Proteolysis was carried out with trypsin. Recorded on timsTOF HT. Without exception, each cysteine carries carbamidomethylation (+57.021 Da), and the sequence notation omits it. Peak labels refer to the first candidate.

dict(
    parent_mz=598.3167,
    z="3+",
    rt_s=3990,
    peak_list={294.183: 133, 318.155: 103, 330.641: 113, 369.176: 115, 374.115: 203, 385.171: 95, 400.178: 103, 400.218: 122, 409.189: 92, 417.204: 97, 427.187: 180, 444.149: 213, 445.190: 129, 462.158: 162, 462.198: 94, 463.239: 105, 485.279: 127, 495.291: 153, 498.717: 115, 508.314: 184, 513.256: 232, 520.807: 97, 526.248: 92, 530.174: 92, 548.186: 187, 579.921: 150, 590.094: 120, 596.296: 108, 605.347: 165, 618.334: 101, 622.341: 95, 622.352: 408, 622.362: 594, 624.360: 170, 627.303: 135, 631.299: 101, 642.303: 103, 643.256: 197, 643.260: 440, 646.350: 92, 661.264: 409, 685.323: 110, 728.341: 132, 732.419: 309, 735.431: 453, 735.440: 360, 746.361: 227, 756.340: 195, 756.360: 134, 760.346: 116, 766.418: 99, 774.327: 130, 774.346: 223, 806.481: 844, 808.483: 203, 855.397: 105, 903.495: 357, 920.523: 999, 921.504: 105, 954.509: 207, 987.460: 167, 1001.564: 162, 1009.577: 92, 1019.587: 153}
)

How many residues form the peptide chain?
16 residues in total.

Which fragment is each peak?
{"y2": 294.183, "internal AINT": 400.218, "b4-H2O": 427.187, "b4": 445.190, "y4": 508.314, "y5": 622.352, "b6-H2O": 643.256, "b6": 661.264, "y6": 735.440, "a7": 746.361, "b7-H2O": 756.340, "b7": 774.346, "y7": 806.481, "b8-H2O": 855.397, "y8-NH3": 903.495, "y8": 920.523, "b9": 987.460, "y9-H2O": 1001.564, "y9": 1019.587}

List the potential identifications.
LSDEESLVNAINTIFK
Estimated probability: 0.99